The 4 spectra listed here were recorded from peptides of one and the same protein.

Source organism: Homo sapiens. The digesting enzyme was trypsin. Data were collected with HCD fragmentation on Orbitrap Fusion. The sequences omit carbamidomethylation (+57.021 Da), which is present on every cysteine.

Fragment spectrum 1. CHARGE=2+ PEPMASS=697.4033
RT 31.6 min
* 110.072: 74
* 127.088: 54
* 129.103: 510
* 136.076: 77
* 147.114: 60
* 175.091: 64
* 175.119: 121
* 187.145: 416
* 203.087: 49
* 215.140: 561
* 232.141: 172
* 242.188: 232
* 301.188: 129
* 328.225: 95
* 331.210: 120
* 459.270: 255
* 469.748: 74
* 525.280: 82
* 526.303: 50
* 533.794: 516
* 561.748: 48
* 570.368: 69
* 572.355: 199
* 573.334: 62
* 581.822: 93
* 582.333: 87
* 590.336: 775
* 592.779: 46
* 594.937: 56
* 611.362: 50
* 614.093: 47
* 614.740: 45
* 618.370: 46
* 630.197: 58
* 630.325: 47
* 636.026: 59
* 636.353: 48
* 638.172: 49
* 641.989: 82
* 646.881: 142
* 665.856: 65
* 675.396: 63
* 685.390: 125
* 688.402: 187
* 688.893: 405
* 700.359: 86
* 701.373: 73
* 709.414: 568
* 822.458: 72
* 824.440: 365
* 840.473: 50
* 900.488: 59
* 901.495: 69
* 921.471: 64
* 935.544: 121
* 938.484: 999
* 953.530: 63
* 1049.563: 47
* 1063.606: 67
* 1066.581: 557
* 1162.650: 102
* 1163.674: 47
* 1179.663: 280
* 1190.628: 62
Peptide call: TLLKNDHIQVGR - confident, 99%
Fragment matches: 938.484 y8; 590.336 y10(2+); 709.414 y6; 215.140 b2; 1066.581 y9; 533.794 y9(2+); 187.145 a2; 688.893 precursor-NH3(2+); 824.440 y7; 1179.663 y10; 459.270 y4; 242.188 int(LK); 572.355 y5; 688.402 precursor-H2O(2+); 232.141 y2; 646.881 y11(2+); 685.390 b6; 935.544 b8; 175.119 y1; 331.210 y3; 328.225 b3; 525.280 y9-NH3(2+); 469.748 y8(2+); 110.072 immonium H; 822.458 b7; 570.368 b5; 1049.563 y9-NH3

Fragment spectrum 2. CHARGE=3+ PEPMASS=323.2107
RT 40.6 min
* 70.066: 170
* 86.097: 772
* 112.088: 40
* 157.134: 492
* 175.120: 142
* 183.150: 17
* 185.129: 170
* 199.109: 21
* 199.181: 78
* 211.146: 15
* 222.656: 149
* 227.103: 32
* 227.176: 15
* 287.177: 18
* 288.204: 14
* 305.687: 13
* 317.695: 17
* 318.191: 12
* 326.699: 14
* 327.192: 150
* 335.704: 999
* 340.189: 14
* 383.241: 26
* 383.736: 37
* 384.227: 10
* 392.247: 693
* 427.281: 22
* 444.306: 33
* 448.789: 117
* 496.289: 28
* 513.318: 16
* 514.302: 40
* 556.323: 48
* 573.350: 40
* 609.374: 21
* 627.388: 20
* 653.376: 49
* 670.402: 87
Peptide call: ALLPELRR - probable, 90%
Fragment matches: 335.704 y5(2+); 86.097 immonium L/I; 392.247 y6(2+); 157.134 a2; 70.066 immonium P; 185.129 b2; 327.192 y5-NH3(2+); 222.656 y3(2+); 175.120 y1; 448.789 y7(2+); 670.402 y5; 199.181 int(LL-CO); 653.376 y5-NH3; 556.323 y4-NH3; 112.088 immonium R-NH3; 573.350 y4; 383.736 y6-NH3(2+); 444.306 y3; 227.103 int(PE); 496.289 int(PELR); 383.241 y6-H2O(2+); 427.281 y3-NH3; 199.109 int(PE-CO); 287.177 y4(2+); 183.150 int(LP-CO); 211.146 int(LP); 227.176 int(LL); 326.699 y5-H2O(2+); 340.189 int(LPE)

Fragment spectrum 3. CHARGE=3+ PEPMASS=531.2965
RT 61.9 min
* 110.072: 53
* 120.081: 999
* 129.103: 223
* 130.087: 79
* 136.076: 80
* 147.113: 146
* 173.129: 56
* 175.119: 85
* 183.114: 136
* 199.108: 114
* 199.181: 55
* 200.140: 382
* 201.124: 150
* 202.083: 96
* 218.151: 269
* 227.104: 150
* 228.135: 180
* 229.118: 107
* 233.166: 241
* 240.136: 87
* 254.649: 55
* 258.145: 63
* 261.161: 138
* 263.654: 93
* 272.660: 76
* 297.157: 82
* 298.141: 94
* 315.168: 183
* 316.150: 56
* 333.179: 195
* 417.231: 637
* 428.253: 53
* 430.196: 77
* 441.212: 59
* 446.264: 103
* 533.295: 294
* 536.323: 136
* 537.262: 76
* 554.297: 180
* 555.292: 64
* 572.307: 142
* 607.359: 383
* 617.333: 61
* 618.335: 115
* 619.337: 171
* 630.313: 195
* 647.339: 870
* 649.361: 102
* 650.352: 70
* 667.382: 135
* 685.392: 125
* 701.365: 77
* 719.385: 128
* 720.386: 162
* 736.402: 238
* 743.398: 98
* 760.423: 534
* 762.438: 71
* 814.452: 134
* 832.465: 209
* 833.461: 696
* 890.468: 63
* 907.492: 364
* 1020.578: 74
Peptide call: EKNSILFLNSLDAK - confident, 99%
Fragment matches: 120.081 immonium F; 647.339 y6; 760.423 y7; 200.140 y2-H2O; 907.492 y8; 533.295 y5; 218.151 y2; 233.166 int(LF-CO); 129.103 y1-H2O; 832.465 b7; 630.313 y6-NH3; 333.179 y3; 315.168 y3-H2O; 228.135 int(LN); 554.297 b5-H2O; 201.124 y2-NH3; 147.113 y1; 572.307 b5; 261.161 int(LF); 667.382 b6-H2O; 814.452 b7-H2O; 685.392 b6; 446.264 y4; 743.398 y7-NH3; 202.083 int(NS); 240.136 b2-H2O; 130.087 y1-NH3; 430.196 int(NSLD); 1020.578 y9; 890.468 y8-NH3; 258.145 b2; 441.212 b4-H2O; 316.150 y3-NH3; 428.253 y4-H2O
Probable co-eluting peptide: IDPEAFITR, charge 2, m/z 531.29; its peaks: 175.119 y1; 229.118 b2; 536.323 y4; 607.359 y5; 736.402 y6; 833.461 y7

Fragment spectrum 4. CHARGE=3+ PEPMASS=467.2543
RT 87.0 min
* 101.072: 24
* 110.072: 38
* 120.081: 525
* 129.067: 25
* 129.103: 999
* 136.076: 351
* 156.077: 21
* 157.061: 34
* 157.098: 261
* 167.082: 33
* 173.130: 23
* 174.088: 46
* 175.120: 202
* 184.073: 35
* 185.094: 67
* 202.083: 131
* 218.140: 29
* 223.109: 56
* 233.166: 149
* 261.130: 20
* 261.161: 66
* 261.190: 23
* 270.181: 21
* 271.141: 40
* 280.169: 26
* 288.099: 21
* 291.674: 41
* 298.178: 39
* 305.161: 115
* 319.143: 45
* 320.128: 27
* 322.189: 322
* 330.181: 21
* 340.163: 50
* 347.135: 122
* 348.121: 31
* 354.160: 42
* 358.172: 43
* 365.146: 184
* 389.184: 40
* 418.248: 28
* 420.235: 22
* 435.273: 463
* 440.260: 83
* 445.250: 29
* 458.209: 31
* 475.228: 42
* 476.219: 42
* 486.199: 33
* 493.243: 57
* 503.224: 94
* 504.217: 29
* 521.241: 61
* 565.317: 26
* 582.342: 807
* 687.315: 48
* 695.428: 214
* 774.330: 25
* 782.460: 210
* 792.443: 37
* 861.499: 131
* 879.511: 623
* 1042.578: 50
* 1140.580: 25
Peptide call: GVNSYPSLFIFR - confident, 99%
Fragment matches: 129.103 a2; 582.342 y4; 879.511 y7; 120.081 immonium F; 435.273 y3; 136.076 immonium Y; 322.189 y2; 157.098 b2; 695.428 y5; 782.460 y6; 175.120 y1; 365.146 int(NSY); 233.166 int(LF-CO); 202.083 int(NS); 861.499 y7-H2O; 347.135 int(NSY-H2O); 305.161 y2-NH3; 503.224 b5-H2O; 440.260 y7(2+); 185.094 int(PS); 261.161 int(LF); 521.241 b5; 493.243 a5; 1042.578 y8; 340.163 b4-H2O; 687.315 b7-H2O; 174.088 int(NS-CO); 358.172 b4; 291.674 y4(2+); 271.141 b3; 298.178 int(PSL); 184.073 int(NS-H2O); 167.082 int(PS-H2O); 504.217 b5-NH3; 445.250 int(PSLF); 218.140 y3(2+); 418.248 y3-NH3; 280.169 int(PSL-H2O); 330.181 a4

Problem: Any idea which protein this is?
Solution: DnaJ homolog subfamily C member 10 (DNAJC10, Q8IXB1).

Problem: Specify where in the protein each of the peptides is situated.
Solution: GVNSYPSLFIFR (197-208), EKNSILFLNSLDAK (324-337), TLLKNDHIQVGR (389-400), ALLPELRR (485-492).

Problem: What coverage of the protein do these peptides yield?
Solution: 6% coverage, from 46 of 793 residues.